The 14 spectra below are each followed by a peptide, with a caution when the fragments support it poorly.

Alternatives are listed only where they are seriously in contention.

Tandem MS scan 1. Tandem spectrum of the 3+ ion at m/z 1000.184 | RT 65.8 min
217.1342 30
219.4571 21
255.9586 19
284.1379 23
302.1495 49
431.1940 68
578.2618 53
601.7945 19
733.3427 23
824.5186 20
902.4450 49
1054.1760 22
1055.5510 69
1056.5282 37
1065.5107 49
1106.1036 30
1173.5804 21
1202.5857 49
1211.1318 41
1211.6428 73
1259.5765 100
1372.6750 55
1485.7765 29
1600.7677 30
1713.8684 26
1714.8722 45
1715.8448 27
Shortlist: {"FPGFEPLTPWILDLLGHYAVMNNPTR": "very likely, 90%"}
Peak identities:
| m/z | ion |
|---|---|
| 902.4450 | y(8) |
| 1065.5107 | y(9) +Y |
| 1202.5857 | y(10) +H |
| 601.7945 | y(10)²⁺ |
| 1259.5765 | y(11) +G |
| 1372.6750 | y(12) +L |
| 1485.7765 | y(13) +L |
| 1600.7677 | y(14) +D |
| 1713.8684 | y(15) +L |
| 1055.5510 | y(18)²⁺ +PWI |
| 1211.1318 | y(21)²⁺ +PLT |
| 302.1495 | b(3) +FPG |
| 578.2618 | b(5) +FE |
| 284.1379 | b(3)-H2O |
| 217.1342 | a(2) |
| 431.1940 | PGFE internal |
| 1211.6428 | y(21)²⁺+i |
| 1714.8722 | y(15)+i |

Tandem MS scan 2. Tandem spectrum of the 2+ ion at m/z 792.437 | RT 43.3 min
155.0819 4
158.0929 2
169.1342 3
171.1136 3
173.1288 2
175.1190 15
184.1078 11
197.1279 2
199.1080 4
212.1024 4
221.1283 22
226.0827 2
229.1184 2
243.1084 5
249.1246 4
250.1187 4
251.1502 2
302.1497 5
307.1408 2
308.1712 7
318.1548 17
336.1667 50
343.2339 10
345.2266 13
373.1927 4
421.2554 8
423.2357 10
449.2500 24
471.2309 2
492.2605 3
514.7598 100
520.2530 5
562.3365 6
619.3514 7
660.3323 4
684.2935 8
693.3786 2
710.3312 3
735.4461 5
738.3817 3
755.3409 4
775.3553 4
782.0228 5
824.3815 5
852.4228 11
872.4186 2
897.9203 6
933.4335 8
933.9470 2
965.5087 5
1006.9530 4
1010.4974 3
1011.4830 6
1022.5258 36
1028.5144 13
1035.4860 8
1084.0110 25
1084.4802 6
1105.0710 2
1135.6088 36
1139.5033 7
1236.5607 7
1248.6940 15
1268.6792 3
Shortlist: {"TPHVPYRESKLTR": "very likely, 90%"}
Peak identities:
| m/z | ion |
|---|---|
| 175.1190 | y(1) +R |
| 199.1080 | b(2) +TP |
| 336.1667 | b(3) +H |
| 158.0929 | y(1)-NH3 |
| 318.1548 | b(3)-H2O |
| 171.1136 | a(2) |
| 308.1712 | a(3) |

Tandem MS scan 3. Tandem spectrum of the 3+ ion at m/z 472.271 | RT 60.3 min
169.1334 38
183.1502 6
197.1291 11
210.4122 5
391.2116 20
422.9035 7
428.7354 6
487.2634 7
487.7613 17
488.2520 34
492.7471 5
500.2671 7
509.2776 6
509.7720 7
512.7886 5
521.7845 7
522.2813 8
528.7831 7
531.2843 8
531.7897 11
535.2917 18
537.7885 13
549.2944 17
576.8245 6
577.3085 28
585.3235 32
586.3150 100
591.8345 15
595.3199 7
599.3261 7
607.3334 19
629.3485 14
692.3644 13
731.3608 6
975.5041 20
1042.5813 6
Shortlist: {"KLMEIITVENPK": "long shot, 35%", "VTSGRVQQPAKSR via the M+1 peak": "long shot, 20%"}
More than one peptide fits the precursor and some of the fragments.
Peak identities for the leading candidate:
| m/z | ion |
|---|---|
| 586.3150 | y(5) |
| 1042.5813 | y(9) |
| 521.7845 | y(9)²⁺ |
| 512.7886 | y(9)-H2O²⁺ |
| 577.3085 | b(10)-H2O²⁺ |
| 522.2813 | y(9)²⁺+i |

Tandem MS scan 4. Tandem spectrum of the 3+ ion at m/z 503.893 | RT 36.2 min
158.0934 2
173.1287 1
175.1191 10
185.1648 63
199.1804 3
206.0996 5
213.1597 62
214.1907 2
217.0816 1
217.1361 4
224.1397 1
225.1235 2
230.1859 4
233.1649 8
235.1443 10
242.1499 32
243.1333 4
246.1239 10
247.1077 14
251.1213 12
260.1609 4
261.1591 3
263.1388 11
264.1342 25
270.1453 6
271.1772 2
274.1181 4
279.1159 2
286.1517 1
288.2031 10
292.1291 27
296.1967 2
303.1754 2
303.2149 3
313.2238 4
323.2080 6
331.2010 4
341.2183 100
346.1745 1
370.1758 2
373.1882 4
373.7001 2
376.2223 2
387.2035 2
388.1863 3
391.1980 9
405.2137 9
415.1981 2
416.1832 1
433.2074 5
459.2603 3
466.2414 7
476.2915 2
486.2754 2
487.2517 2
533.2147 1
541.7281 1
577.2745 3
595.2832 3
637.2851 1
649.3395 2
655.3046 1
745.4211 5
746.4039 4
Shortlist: {"C(cam)ELSTLC(cam)DGGELR": "toss-up, 60%"}
Peak identities:
| m/z | ion |
|---|---|
| 175.1191 | y(1) +R |
| 288.2031 | y(2) +L |
| 158.0934 | y(1)-NH3 |
| 271.1772 | y(2)-NH3 |

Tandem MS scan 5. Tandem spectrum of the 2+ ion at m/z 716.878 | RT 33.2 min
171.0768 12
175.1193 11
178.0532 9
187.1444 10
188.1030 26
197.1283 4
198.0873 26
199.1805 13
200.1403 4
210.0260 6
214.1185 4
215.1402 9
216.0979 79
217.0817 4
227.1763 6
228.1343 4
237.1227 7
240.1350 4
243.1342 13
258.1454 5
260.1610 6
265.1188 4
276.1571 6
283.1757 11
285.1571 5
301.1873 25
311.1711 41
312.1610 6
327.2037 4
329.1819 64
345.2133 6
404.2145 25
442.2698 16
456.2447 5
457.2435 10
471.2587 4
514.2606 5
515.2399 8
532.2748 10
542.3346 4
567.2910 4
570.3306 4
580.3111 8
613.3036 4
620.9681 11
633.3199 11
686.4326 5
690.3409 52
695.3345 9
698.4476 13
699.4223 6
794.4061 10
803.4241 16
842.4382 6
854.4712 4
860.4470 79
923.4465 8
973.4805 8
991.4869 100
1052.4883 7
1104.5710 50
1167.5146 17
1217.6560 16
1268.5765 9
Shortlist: {"NTLIMGLGTQGAEK": "near certain, 99%"}
Peak identities:
| m/z | ion |
|---|---|
| 276.1571 | y(2) +EK |
| 404.2145 | y(4) +GA |
| 532.2748 | y(5) +Q |
| 633.3199 | y(6) +T |
| 690.3409 | y(7) +G |
| 803.4241 | y(8) +L |
| 860.4470 | y(9) +G |
| 991.4869 | y(10) +M |
| 1104.5710 | y(11) +I |
| 1217.6560 | y(12) +L |
| 216.0979 | b(2) +NT |
| 329.1819 | b(3) +L |
| 442.2698 | b(4) +I |
| 258.1454 | y(2)-H2O |
| 514.2606 | y(5)-H2O |
| 842.4382 | y(9)-H2O |
| 973.4805 | y(10)-H2O |
| 198.0873 | b(2)-H2O |
| 311.1711 | b(3)-H2O |
| 613.3036 | b(6)-NH3 |
| 188.1030 | a(2) |
| 301.1873 | a(3) |
| 187.1444 | TL-CO internal |
| 197.1283 | TL-H2O internal |
| 199.1805 | LI-CO internal |
| 215.1402 | TL internal |
| 227.1763 | LI internal |
| 228.1343 | GLG internal |

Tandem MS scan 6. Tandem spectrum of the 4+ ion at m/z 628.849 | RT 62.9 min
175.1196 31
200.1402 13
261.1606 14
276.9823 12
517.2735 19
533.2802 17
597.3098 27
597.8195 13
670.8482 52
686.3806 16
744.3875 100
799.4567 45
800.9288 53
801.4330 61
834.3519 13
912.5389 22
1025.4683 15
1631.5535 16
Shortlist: {"DLKITDIIIFFQAVC(cam)RGYLAR": "very likely, 90%"}
Peak identities:
| m/z | ion |
|---|---|
| 175.1196 | y(1) +R |
| 533.2802 | y(9)²⁺ |
| 597.3098 | y(10)²⁺ +Q |
| 670.8482 | y(11)²⁺ +F |
| 744.3875 | y(12)²⁺ +F |
| 800.9288 | y(13)²⁺ +I |
| 686.3806 | b(6) |
| 799.4567 | b(7) +I |
| 912.5389 | b(8) +I |
| 261.1606 | IF internal |
| 801.4330 | y(13)²⁺+i |

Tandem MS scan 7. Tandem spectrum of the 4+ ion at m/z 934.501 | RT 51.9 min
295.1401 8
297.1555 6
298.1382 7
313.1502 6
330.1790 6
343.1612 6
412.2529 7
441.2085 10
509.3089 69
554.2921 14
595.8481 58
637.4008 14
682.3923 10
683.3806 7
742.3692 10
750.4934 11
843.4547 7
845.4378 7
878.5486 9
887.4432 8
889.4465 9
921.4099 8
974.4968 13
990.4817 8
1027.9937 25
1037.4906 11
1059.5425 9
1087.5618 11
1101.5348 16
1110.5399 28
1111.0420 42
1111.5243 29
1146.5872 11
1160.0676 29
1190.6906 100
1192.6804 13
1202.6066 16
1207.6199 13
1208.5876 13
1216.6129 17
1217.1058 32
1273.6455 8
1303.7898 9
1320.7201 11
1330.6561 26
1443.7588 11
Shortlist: {"GKDVNEVFDLLSDMHGTLTFVLIPSQQIKPPPAK": "very likely, 90%"}
Peak identities:
| m/z | ion |
|---|---|
| 412.2529 | y(4) |
| 509.3089 | y(5) +P |
| 637.4008 | y(6) +K |
| 750.4934 | y(7) +I |
| 878.5486 | y(8) +Q |
| 1190.6906 | y(11) +PSQ |
| 595.8481 | y(11)²⁺ |
| 1303.7898 | y(12) +I |
| 742.3692 | b(7) |
| 889.4465 | b(8) +F |
| 1110.5399 | b(20)²⁺ |
| 1160.0676 | b(21)²⁺ +V |
| 1216.6129 | b(22)²⁺ +L |
| 313.1502 | b(6)-H2O²⁺ |
| 921.4099 | b(17)-NH3²⁺ |
| 1027.9937 | b(19)-H2O²⁺ |
| 1101.5348 | b(20)-H2O²⁺ |
| 1207.6199 | b(22)-H2O²⁺ |
| 343.1612 | VNE internal |
| 441.2085 | PSQQ internal |
| 554.2921 | PSQQI internal |
| 682.3923 | PSQQIK internal |
| 1111.0420 | b(20)²⁺+i |
| 1217.1058 | b(22)²⁺+i |

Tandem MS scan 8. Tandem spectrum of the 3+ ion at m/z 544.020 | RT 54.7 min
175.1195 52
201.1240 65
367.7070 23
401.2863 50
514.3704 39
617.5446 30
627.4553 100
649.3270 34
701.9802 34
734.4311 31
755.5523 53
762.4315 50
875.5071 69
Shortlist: {"DITRYLIKLLLLR": "near certain, 99%"}
Peak identities:
| m/z | ion |
|---|---|
| 175.1195 | y(1) +R |
| 401.2863 | y(3) +LL |
| 514.3704 | y(4) +L |
| 627.4553 | y(5) +L |
| 755.5523 | y(6) +K |
| 649.3270 | b(5) |
| 875.5071 | b(7) +LI |
| 201.1240 | a(2) |

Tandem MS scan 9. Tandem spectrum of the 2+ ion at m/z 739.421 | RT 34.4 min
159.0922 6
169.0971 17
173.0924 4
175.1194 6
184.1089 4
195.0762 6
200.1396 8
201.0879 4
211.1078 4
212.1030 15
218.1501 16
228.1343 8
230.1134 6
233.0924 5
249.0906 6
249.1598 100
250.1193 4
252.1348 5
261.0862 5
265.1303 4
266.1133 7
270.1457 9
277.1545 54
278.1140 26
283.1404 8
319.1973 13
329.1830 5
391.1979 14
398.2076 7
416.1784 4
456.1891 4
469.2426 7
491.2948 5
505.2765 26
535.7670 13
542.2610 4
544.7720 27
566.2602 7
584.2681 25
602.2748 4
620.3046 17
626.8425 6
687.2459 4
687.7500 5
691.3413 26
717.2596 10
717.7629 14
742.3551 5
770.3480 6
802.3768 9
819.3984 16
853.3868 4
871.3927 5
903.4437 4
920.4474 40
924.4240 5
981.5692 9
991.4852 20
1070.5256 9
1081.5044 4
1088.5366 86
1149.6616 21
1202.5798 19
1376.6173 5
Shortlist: {"NLTPAPLTSTPPLR": "very likely, 90%"}
Peak identities:
| m/z | ion |
|---|---|
| 175.1194 | y(1) +R |
| 981.5692 | y(9) |
| 491.2948 | y(9)²⁺ |
| 1149.6616 | y(11) +PA |
| 228.1343 | b(2) +NL |
| 329.1830 | b(3) +T |
| 211.1078 | b(2)-NH3 |
| 200.1396 | a(2) |

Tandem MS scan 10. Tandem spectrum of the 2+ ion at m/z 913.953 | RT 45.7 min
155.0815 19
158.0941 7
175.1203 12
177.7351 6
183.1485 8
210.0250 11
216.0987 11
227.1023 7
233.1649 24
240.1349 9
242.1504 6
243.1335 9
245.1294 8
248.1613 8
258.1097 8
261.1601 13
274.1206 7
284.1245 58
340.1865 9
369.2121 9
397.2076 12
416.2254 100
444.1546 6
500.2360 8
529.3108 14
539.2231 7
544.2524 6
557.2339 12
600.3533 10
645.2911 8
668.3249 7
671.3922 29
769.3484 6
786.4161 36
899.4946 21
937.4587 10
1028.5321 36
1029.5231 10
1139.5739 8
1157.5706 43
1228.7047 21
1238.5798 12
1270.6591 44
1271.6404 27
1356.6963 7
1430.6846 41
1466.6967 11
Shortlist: {"GPELC(cam)LEELDAAIPGSR": "near certain, 99%"}
Peak identities:
| m/z | ion |
|---|---|
| 175.1203 | y(1) +R |
| 416.2254 | y(4) +PGS |
| 529.3108 | y(5) +I |
| 600.3533 | y(6) +A |
| 671.3922 | y(7) +A |
| 786.4161 | y(8) +D |
| 899.4946 | y(9) +L |
| 1028.5321 | y(10) +E |
| 1157.5706 | y(11) +E |
| 1270.6591 | y(12) +L |
| 1430.6846 | y(13) +C(cam) |
| 155.0815 | b(2) +GP |
| 284.1245 | b(3) +E |
| 397.2076 | b(4) +L |
| 557.2339 | b(5) +C(cam) |
| 158.0941 | y(1)-NH3 |
| 1139.5739 | y(11)-H2O |
| 539.2231 | b(5)-H2O |
| 369.2121 | a(4) |
| 227.1023 | PE internal |
| 243.1335 | EL internal |
| 258.1097 | DAA internal |
| 274.1206 | LC(cam) internal |
| 340.1865 | PEL internal |

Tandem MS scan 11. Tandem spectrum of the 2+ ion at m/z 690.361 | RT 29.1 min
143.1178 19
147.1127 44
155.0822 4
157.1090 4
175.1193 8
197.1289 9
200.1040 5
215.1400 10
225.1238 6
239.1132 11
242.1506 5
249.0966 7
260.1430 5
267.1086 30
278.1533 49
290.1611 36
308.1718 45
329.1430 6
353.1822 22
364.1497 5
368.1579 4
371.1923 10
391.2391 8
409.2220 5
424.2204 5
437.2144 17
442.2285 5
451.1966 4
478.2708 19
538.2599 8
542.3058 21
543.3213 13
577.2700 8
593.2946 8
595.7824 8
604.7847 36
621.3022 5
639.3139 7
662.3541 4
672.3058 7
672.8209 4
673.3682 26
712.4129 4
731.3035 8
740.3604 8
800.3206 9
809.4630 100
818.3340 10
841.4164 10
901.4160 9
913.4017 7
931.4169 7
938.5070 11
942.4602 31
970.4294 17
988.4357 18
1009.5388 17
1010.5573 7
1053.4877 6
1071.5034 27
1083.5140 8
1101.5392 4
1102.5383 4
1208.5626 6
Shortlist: {"ELQAEPGLPGAAAR": "very likely, 90%"}
Peak identities:
| m/z | ion |
|---|---|
| 175.1193 | y(1) +R |
| 542.3058 | y(6) |
| 712.4129 | y(8) +GL |
| 809.4630 | y(9) +P |
| 938.5070 | y(10) +E |
| 1009.5388 | y(11) +A |
| 371.1923 | b(3) +ELQ |
| 442.2285 | b(4) +A |
| 157.1090 | y(1)-H2O |
| 225.1238 | b(2)-H2O |
| 353.1822 | b(3)-H2O |
| 424.2204 | b(4)-H2O |
| 215.1400 | a(2) |
| 200.1040 | GAA internal |
| 329.1430 | QAE internal |

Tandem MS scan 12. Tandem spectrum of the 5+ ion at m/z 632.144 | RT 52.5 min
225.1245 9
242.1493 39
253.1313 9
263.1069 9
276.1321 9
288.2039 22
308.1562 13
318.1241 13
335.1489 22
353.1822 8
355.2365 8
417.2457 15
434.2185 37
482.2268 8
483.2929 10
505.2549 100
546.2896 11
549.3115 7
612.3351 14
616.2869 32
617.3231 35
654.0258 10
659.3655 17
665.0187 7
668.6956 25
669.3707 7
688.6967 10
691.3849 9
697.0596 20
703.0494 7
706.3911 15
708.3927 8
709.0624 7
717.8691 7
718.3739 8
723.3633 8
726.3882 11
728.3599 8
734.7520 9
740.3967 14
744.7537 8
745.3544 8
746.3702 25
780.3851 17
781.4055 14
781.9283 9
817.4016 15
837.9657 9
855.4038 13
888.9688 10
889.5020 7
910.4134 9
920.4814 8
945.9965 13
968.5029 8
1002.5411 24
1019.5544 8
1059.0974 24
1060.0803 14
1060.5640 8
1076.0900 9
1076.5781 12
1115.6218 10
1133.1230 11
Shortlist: {"AGVLAHLEEERDLKITDIIIFFQAVC(cam)R": "very likely, 90%"}
Peak identities:
| m/z | ion |
|---|---|
| 335.1489 | y(2) +C(cam)R |
| 434.2185 | y(3) +V |
| 505.2549 | y(4) +A |
| 253.1313 | y(4)²⁺ |
| 780.3851 | y(6) +FQ |
| 549.3115 | b(6) |
| 920.4814 | b(9) +LEE |
| 837.9657 | b(15)²⁺ |
| 945.9965 | b(17)²⁺ +TD |
| 1002.5411 | b(18)²⁺ +I |
| 668.6956 | b(18)³⁺ |
| 706.3911 | b(19)³⁺ +I |
| 1115.6218 | b(20)²⁺ +I |
| 318.1241 | y(2)-NH3 |
| 616.2869 | y(5)-NH3 |
| 910.4134 | y(7)-NH3 |
| 276.1321 | FQ internal |

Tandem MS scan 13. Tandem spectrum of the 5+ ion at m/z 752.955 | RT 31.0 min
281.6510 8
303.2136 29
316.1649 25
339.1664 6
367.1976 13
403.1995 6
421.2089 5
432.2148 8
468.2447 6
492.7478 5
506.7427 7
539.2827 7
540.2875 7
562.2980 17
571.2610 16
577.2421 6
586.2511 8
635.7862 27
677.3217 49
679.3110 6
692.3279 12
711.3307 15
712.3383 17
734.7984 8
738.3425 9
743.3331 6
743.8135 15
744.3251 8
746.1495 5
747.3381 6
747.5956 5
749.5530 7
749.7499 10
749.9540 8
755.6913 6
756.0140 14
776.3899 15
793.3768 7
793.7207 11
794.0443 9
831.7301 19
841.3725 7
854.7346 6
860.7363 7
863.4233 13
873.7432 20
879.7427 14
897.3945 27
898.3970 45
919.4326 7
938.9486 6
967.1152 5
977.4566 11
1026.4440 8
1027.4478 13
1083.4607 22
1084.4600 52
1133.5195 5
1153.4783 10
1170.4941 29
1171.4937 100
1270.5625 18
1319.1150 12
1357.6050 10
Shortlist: {"RPLGFGSC(cam)HEELYSSRPYGALDSGFNSVDSGDKR": "very likely, 90%"}
Peak identities:
| m/z | ion |
|---|---|
| 303.2136 | y(2) +KR |
| 562.2980 | y(5) +SGD |
| 281.6510 | y(5)²⁺ |
| 677.3217 | y(6) +D |
| 339.1664 | y(6)²⁺ |
| 776.3899 | y(7) +V |
| 863.4233 | y(8) +S |
| 432.2148 | y(8)²⁺ |
| 977.4566 | y(9) +N |
| 506.7427 | b(9)²⁺ |
| 571.2610 | b(10)²⁺ +E |
| 1270.5625 | b(11) +E |
| 635.7862 | b(11)²⁺ |
| 692.3279 | b(12)²⁺ +L |
| 938.9486 | b(16)²⁺ |
| 755.6913 | b(20)³⁺ |
| 793.3768 | b(21)³⁺ +L |
| 831.7301 | b(22)³⁺ +D |
| 860.7363 | b(23)³⁺ +S |
| 1319.1150 | b(24)²⁺ +G |
| 879.7427 | b(24)³⁺ |
| 749.5530 | prec-NH3⁵⁺ |
| 749.7499 | prec-NH3⁵⁺+i |
| 749.9540 | prec-NH3⁵⁺+2i |

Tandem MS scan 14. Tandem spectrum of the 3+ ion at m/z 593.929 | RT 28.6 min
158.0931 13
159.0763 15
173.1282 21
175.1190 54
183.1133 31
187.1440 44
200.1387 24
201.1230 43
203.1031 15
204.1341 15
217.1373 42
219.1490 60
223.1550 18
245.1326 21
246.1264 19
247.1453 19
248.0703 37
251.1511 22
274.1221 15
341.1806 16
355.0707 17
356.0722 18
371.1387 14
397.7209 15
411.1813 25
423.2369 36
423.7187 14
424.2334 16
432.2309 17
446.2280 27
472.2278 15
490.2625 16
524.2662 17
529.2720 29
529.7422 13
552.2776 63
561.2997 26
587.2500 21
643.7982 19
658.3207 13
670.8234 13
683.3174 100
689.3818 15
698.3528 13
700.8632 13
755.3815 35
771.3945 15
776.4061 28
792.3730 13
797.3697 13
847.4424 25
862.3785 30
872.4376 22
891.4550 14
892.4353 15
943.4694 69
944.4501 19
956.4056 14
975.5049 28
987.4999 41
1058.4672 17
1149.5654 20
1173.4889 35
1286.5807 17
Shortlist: {"VFSC(cam)LDDGMGHASVER": "near certain, 99%"}
Peak identities:
| m/z | ion |
|---|---|
| 175.1190 | y(1) +R |
| 490.2625 | y(4) +SVE |
| 561.2997 | y(5) +A |
| 698.3528 | y(6) +H |
| 755.3815 | y(7) +G |
| 472.2278 | y(9)²⁺ +GM |
| 1058.4672 | y(10) +D |
| 529.7422 | y(10)²⁺ |
| 1173.4889 | y(11) +D |
| 587.2500 | y(11)²⁺ |
| 1286.5807 | y(12) +L |
| 643.7982 | y(12)²⁺ |
| 247.1453 | b(2) +VF |
| 158.0931 | y(1)-NH3 |
| 219.1490 | a(2) |

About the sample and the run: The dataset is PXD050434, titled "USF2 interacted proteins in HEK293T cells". Species of origin: Homo sapiens. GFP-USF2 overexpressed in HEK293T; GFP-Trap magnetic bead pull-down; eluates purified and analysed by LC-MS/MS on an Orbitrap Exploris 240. Digestion: trypsin. For these measurements the instrument was Orbitrap Exploris 240 and fragmentation was done by HCD.